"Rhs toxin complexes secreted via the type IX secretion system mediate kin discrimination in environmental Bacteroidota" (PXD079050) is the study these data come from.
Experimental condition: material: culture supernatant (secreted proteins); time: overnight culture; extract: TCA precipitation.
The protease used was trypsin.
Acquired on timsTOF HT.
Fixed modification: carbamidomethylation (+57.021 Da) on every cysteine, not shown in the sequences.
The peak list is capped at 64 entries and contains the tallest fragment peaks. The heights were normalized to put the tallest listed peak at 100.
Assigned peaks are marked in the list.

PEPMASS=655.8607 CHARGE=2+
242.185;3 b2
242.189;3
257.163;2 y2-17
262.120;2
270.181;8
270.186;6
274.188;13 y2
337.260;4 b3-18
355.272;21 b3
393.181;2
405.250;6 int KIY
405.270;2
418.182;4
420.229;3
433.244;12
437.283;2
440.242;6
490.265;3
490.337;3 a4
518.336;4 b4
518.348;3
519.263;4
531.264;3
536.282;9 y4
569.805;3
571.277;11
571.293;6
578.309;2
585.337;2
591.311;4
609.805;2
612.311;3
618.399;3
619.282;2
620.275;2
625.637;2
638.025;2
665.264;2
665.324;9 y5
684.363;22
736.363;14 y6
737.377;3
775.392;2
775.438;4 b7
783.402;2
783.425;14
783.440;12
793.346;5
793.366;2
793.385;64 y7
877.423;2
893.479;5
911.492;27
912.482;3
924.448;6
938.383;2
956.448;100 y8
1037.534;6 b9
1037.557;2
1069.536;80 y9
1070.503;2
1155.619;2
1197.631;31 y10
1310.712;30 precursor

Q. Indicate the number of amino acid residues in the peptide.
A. 11 amino acid residues.

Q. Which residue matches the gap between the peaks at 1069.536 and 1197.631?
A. For a gap of 128.095, the match is lysine (K), with residue mass 128.095.

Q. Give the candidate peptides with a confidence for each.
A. LKIYGAEFDVR
ID confidence: 99%
Also possible: none found

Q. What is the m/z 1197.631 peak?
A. The signal at m/z 1197.631 is annotated y10: the last 10 residues (KIYGAEFDVR), charge 1+.

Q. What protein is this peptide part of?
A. Glycerophosphodiester phosphodiesterase (D1632_14830, A0A3M7L9Z6), residues 49 to 59 (not unique: other genes encoding it, 1).